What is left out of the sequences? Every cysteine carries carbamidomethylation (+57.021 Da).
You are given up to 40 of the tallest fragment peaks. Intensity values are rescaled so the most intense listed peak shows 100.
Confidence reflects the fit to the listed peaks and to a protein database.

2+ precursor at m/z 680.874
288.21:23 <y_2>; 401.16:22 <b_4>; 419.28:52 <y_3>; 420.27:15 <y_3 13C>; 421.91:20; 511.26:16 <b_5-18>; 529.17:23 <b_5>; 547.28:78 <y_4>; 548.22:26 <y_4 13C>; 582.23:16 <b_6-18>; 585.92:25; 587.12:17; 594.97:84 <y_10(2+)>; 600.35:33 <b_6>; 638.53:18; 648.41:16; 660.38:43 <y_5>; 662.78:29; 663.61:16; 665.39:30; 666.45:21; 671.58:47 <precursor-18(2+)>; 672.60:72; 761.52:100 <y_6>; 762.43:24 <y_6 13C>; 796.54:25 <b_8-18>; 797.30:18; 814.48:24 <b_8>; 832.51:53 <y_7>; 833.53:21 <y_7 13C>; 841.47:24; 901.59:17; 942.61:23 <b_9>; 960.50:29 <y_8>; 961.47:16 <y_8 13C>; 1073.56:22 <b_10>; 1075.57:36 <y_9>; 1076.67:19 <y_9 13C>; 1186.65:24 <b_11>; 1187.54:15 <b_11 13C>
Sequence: TALDQATLQMIR - near certain, 99%
Mods: none; Chemical formula: C57H101N17O19S; Calculated monoisotopic mass: 1359.7180 Da; Intensity explained: 74%; Observed mass: 1359.733 Da; Order not shown by the fragments: T1-A2

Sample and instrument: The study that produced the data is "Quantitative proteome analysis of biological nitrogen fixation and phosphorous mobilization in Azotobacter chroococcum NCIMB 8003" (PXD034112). Conditions of this sample: organism: Azotobacter chroococcum; strain: NCIMB 8003; material: cells. Digestion of the proteins employed trypsin. These are CID spectra acquired on Orbitrap Fusion. Fragments were measured at unit resolution, so match them within 0.5 m/z.